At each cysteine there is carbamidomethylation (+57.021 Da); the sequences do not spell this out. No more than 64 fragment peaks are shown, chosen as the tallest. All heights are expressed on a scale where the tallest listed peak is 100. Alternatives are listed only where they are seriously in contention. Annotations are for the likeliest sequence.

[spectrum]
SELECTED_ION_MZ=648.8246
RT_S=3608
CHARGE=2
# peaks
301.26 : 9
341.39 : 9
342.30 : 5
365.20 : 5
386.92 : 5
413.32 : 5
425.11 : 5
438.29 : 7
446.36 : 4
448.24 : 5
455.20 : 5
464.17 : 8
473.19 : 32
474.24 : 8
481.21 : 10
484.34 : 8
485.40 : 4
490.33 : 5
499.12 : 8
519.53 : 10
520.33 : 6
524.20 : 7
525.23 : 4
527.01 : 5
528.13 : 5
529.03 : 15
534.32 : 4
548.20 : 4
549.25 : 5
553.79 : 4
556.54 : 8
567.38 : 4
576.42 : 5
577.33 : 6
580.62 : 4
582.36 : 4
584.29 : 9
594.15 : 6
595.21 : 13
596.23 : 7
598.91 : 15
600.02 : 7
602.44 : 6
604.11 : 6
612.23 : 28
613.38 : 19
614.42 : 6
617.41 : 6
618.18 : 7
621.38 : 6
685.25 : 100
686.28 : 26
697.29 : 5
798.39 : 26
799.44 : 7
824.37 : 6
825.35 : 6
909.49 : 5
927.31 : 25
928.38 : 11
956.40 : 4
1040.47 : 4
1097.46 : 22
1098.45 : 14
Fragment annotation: y4 at 473.19; y6 +PD at 685.25; y7 +I at 798.39; y8 +E at 927.31; y8^2+ at 464.17; y9 +L at 1040.47; y10 +G at 1097.46; b5 at 499.12; b6 +I at 612.23; b8 +PD at 824.37; b5-18 at 481.21; b6-18 at 594.15; b6-17 at 595.21; a6 at 584.29; y4 isotope at 474.24; b6-17 isotope at 596.23; y6 isotope at 686.28; y7 isotope at 799.44; y8 isotope at 928.38; y10 isotope at 1098.45
Best hit: AQGLEIPDPNDK (confidence 0.99)
PTMs: none
Precursor error: -0.8 ppm
Matched intensity: 57%
Bonds covered: 6 of 11
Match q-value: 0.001

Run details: This sample is of Drosophila melanogaster origin. Experimental condition: material: whole larvae; genotype: act-Gal4, Gal80ts > UAS-Ihog-RFP; treatment: RFP-Trap pull-down of Ihog-RFP; time: 18 h transgene expression; extract: RFP-Trap immunoprecipitate. The peptides come from proteins digested with trypsin. Tandem mass spectra were obtained on LTQ Orbitrap Velos by means of CID fragmentation. Fragment masses are of low resolution, good to about 0.5 m/z.